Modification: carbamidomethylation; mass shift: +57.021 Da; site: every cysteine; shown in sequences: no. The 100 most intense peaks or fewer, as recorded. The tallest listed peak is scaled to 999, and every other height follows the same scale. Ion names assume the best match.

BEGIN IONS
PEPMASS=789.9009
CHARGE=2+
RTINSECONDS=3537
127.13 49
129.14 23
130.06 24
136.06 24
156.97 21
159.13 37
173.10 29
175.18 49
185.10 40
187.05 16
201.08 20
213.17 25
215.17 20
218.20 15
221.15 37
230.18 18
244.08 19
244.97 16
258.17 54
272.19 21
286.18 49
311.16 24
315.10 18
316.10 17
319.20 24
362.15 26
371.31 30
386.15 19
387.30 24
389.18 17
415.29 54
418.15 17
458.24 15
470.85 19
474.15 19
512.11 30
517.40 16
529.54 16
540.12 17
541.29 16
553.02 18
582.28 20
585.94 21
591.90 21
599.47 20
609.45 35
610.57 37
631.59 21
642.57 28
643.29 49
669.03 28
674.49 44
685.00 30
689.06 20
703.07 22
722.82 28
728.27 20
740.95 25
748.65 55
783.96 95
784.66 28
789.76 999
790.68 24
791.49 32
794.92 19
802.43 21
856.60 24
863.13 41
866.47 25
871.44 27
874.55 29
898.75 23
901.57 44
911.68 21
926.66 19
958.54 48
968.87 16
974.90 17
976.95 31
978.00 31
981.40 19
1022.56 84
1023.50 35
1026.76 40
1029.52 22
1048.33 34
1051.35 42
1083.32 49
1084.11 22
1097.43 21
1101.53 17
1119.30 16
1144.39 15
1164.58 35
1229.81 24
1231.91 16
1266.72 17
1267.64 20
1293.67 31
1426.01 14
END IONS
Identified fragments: 175.18 y1 +R, 319.20 y3 +SG, 418.15 y4 +V, 517.40 y5 +V, 866.47 y8 +TTM[Oxidation], 1022.56 y10 +GV, 512.11 y10(2+), 1164.58 y12 +AA, 1293.67 y13 +E, 286.18 b2 +VW, 415.29 b3 +E, 215.17 y2-NH3, 258.17 a2, 387.30 a3, 458.24 a4, 159.13 Imm-W, 1023.50 y10 M+1
Peptide: VWEAAGVTTM[Oxidation]VVSGR 0.99
Modifications: oxidation on M10
Formula: C68H111N19O22S
Calculated mass: 1577.7872 Da
Precursor mass error: +0.0 ppm
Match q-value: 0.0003
From protein: FMN-dependent monooxygenase (MSMEG_5920, A0R4Q8)
Location: 317-331
Neutral mass: 1577.787 Da

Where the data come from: Material from Mycolicibacterium smegmatis was analysed. Conditions of this sample: material: whole cells; medium: Middlebrook 7H9; time: mid-exponential phase (OD600 0.8); genotype: nagA deletion mutant. The digest was prepared with trypsin. The mass spectrometer used for acquisition was Orbitrap Fusion. The fragment scans are low resolution (about ±0.5 m/z).